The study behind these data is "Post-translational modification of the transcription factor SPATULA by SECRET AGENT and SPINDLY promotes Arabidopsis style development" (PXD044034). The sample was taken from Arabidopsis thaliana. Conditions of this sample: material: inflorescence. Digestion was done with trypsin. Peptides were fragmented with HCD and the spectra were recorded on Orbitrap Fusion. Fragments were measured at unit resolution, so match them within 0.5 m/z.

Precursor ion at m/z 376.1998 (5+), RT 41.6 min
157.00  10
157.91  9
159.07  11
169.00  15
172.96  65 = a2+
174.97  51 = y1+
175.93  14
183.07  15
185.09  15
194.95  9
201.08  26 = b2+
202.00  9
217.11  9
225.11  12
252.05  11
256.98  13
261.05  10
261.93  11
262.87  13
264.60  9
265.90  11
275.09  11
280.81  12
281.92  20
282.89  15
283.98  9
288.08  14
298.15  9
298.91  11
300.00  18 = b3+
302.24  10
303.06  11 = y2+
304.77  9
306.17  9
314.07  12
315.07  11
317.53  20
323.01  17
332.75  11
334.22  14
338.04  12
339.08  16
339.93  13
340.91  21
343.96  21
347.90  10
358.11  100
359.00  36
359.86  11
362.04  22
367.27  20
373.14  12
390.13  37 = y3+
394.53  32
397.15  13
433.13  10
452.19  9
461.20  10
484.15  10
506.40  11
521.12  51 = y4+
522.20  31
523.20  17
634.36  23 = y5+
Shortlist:
1. SLVSHHPPSDSVLMSKR (0.99)
PTMs: none
Calculated mass: 1875.9625 Da
Error: +0.1 ppm
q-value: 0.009
Order taken from the database: S1-L2, S4-V12